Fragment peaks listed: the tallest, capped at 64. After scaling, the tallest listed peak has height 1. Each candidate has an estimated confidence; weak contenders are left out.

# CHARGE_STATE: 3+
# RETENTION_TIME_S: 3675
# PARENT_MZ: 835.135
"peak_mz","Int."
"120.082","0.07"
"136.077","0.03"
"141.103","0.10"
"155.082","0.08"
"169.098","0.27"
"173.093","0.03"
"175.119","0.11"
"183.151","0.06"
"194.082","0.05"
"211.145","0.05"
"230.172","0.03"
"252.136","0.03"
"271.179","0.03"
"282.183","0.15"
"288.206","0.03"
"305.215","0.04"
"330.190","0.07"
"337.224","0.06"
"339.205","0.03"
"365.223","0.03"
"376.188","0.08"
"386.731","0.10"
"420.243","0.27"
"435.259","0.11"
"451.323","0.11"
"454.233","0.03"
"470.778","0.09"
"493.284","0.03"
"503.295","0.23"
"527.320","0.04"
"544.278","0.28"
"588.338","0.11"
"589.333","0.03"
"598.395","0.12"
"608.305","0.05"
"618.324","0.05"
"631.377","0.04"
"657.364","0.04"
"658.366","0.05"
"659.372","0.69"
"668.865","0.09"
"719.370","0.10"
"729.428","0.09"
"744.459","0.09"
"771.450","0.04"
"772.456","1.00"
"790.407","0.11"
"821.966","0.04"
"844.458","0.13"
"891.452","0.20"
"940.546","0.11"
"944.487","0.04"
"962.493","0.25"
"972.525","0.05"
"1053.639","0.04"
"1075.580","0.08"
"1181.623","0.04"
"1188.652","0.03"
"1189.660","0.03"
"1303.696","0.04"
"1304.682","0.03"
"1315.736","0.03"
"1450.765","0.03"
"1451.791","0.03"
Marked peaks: y1 (175.119), y2 (288.206), y4 (503.295), y5 (618.324), y6 (719.370), y7 (790.407), y8 (891.452), y9 (962.493), y10 (1075.580), y11 (1188.652), y12 (1303.696), y13 (1450.765), b1 (420.243), b3 (588.338), b4 (659.372), b5 (772.456), b7 (940.546), b8 (1053.639), b10 (1315.736), y2-NH3 (271.179), y9-H2O (944.487), a4 (631.377), a5 (744.459), internal PA-CO (141.103), internal AT-H2O (155.082), internal PA (169.098), internal AT (173.093), internal LP-CO (183.151), internal LP (211.145), internal ALP (282.183), internal LFD (376.188), internal PALFD (544.278), internal PALFDL (657.364), imm. F (120.082), whole tag (305.215), y11 iso1 (1189.660)
Best candidate: [TMTpro]-DPAALPALFDLLATATDSQIR
Estimated confidence: 99%
Other contenders: -
Chemical formula: C106[13C]7H184N26[15N]2O35
Cleavages seen: 17 of 20
Source protein: Importin-4 (Ipo4, Q8VI75)
Organism: Mus musculus
Precursor neutral mass: 2502.383 Da

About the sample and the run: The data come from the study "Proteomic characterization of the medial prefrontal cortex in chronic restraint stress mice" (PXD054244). Origin (species): Mus musculus. Sample details: material: medial prefrontal cortex. Enzymatic digestion was performed using trypsin. These spectra were measured on Orbitrap Fusion Lumos.